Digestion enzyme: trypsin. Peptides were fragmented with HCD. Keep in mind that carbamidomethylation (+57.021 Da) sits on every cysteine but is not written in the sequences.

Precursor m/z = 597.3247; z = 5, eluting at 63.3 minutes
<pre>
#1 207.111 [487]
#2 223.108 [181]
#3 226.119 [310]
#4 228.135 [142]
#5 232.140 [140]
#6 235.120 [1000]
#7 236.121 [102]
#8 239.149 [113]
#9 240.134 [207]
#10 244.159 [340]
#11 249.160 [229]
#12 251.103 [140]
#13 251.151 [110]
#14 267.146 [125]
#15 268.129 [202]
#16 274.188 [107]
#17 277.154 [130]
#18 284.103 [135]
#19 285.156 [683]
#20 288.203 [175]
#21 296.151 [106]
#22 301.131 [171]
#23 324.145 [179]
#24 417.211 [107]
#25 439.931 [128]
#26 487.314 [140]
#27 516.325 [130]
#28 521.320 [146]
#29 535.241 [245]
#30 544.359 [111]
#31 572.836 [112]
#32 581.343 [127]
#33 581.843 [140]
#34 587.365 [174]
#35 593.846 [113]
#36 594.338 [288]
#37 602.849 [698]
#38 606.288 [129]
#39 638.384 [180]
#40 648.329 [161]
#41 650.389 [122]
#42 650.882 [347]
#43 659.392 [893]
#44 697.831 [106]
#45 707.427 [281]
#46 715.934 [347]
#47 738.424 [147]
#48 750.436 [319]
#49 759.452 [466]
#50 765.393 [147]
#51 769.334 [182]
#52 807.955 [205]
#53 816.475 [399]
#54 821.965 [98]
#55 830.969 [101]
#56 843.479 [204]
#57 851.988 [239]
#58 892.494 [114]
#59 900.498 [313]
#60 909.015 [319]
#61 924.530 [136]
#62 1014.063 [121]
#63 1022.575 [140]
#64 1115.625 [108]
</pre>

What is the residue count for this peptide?
It contains 26 residues.

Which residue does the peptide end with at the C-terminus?
Arginine [R].

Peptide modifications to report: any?
Negative.

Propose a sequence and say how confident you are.
NGIYAPHWNINANSLLYVIRGEGRVR, firm, 99%

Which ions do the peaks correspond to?
235.12 (int(PH)), 659.39 (y(11) 2+), 602.85 (y(10) 2+), 285.16 (b(3)), 759.45 (y(13) 2+), 816.48 (y(14) 2+), 715.93 (y(12) 2+), 650.88 (y(11)-NH3 2+), 244.16 (y(4) 2+), 909.02 (y(16) 2+), 900.50 (y(16)-NH3 2+), 594.34 (y(10)-NH3 2+), 707.43 (y(12)-NH3 2+), 535.24 (int(PHWN)), 851.99 (y(15) 2+), 249.16 (int(IY-CO)), 807.96 (y(14)-NH3 2+), 843.48 (y(15)-NH3 2+), 268.13 (b(3)-NH3), 324.15 (int(HW)), 301.13 (int(WN)), 648.33 (int(PHWNI)), 521.32 (y(9) 2+), 228.14 (int(NI)), 1022.58 (y(18) 2+), 487.31 (y(4)), 277.15 (int(IY)), 439.93 (y(11) 3+), 267.15 (b(3)-H2O), 650.39 (y(11)-H2O 2+), 1014.06 (y(18)-NH3 2+), 593.85 (y(10)-H2O 2+), 1115.63 (y(19) 2+), 274.19 (y(2)), 296.15 (int(HW-CO))